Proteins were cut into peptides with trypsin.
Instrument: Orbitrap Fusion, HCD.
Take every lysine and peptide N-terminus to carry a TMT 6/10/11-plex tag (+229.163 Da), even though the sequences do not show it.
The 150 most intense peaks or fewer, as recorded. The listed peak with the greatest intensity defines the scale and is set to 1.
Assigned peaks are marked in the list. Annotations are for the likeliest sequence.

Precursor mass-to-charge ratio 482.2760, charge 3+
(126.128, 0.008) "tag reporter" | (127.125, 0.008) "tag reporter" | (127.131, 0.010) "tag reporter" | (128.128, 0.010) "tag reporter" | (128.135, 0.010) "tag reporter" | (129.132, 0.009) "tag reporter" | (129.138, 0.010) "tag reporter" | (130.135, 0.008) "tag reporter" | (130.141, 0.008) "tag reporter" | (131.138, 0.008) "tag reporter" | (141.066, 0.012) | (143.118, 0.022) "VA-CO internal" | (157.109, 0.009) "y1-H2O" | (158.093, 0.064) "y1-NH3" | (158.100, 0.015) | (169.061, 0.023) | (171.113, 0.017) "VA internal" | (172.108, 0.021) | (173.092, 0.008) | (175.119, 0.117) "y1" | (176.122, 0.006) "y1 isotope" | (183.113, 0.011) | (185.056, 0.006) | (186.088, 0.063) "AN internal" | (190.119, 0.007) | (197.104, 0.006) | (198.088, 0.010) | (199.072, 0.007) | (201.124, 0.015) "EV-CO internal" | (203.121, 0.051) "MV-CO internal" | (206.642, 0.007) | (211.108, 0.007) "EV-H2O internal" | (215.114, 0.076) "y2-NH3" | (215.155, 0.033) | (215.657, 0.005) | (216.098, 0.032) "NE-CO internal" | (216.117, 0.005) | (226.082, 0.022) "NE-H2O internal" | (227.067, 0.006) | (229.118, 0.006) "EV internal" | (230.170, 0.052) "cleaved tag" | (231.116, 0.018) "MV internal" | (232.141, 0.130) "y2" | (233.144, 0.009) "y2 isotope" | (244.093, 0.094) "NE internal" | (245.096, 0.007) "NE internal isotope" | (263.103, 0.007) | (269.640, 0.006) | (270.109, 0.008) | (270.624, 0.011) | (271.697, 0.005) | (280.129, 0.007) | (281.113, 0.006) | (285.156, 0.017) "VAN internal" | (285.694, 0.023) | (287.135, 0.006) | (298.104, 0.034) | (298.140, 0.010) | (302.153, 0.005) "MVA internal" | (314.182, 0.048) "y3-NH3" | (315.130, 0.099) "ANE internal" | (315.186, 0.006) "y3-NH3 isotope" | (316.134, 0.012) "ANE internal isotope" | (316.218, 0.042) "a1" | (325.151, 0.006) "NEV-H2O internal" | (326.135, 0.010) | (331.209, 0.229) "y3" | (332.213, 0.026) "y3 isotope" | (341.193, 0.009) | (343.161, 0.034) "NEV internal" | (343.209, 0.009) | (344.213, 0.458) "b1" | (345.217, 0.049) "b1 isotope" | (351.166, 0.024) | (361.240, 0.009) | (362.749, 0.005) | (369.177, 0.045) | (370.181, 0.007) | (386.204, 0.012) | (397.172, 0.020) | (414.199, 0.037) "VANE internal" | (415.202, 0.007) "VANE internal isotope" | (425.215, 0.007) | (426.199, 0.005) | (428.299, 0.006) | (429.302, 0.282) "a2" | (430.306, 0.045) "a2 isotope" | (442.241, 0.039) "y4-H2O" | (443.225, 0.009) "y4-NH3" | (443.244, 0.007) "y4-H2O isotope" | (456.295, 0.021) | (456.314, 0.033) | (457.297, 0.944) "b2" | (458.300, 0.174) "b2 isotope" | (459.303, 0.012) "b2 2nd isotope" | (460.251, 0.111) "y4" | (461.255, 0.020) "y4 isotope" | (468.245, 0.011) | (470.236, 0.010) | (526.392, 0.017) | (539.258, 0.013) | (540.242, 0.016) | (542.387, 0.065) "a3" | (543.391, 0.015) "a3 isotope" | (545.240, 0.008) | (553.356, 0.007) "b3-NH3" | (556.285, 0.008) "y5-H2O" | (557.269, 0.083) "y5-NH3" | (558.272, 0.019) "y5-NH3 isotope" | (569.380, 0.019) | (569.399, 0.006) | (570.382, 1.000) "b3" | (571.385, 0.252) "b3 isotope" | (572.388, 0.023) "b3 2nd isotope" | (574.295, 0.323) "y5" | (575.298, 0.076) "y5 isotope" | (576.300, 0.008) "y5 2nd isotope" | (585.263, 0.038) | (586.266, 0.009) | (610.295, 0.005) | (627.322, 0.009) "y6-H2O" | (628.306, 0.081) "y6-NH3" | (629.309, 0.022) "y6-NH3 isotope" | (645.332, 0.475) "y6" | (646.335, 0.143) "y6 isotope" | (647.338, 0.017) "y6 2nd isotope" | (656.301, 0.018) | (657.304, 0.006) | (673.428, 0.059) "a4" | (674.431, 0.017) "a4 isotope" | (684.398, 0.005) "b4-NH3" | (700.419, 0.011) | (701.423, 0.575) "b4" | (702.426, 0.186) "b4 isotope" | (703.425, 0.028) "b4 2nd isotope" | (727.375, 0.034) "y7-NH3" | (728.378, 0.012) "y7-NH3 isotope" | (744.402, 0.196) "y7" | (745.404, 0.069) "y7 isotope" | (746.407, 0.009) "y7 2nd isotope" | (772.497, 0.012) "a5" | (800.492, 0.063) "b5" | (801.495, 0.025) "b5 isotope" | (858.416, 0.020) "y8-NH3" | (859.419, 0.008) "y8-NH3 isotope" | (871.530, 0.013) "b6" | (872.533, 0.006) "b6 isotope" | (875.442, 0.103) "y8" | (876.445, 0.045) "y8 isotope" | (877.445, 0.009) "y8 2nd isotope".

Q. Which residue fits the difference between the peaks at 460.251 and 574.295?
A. Spacing 114.044 -> asparagine (N), residue mass 114.043.

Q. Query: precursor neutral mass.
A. It comes to 1443.806 Da, via (m/z − 1.00728) × 3.

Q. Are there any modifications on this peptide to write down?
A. Nope.

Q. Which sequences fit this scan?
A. NILMVANEVGR
Reliability: 99%

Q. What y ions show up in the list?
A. y1, y2, y3, y4, y5, y6, y7 and y8.

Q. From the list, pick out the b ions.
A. b1, b2, b3, b4, b5 and b6.

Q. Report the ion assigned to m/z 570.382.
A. Peak at m/z 570.382, assigned b3: the first 3 residues (NIL), charge 1+.